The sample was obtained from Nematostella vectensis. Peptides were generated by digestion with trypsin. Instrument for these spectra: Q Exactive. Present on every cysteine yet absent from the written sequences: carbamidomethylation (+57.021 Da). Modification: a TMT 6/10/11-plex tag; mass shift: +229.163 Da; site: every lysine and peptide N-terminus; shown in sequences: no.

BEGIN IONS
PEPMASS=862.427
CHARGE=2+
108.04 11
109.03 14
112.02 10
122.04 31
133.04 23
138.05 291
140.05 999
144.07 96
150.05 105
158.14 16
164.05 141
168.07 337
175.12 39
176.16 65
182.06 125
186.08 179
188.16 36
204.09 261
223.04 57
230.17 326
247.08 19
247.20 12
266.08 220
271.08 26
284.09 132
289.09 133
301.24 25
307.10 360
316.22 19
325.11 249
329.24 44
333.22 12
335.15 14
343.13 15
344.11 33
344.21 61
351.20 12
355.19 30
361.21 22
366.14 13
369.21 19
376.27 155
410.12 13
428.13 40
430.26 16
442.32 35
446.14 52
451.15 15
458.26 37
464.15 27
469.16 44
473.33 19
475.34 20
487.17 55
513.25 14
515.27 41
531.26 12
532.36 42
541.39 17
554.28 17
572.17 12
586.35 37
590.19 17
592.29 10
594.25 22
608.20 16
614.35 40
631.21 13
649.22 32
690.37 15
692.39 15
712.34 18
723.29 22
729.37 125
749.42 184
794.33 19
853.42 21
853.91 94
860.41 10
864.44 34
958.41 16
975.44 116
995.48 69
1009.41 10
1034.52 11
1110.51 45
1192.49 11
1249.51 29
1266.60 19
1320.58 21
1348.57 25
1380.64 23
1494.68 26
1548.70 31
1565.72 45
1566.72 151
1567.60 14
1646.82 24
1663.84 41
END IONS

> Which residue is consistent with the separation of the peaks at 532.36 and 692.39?
Spacing 160.03 -> cysteine (C) with carbamidomethylation, residue mass 160.03.

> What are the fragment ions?
376.27 y(1) | 475.34 y(2) | 532.36 y(3) | 692.39 y(4) | 749.42 y(5) | 864.44 y(6) | 995.48 y(7) | 1110.51 y(8) | 1266.60 y(10) | 1380.64 y(11) | 344.21 b(1) | 458.26 b(2) | 515.27 b(3) | 614.35 b(4) | 729.37 b(5) | 860.41 b(6) | 975.44 b(7) | 1192.49 b(9) | 1249.51 b(10) | 1348.57 b(11) | 712.34 b(5)-NH3 | 958.41 b(7)-NH3 | 316.22 a(1) | 430.26 a(2) | 586.35 a(4) | 1320.58 a(11) | 853.42 parent-H2O^2 | 853.91 parent-NH3^2 | 133.04 imm. C(cam) | 230.17 tag ion

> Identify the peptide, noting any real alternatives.
NNGVDMDGCGVK
Conf.: firm, 99%

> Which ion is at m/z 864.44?
The ion observed at m/z 864.44 is y(6). It represents the last 6 residues (DGCGVK), charge 1+.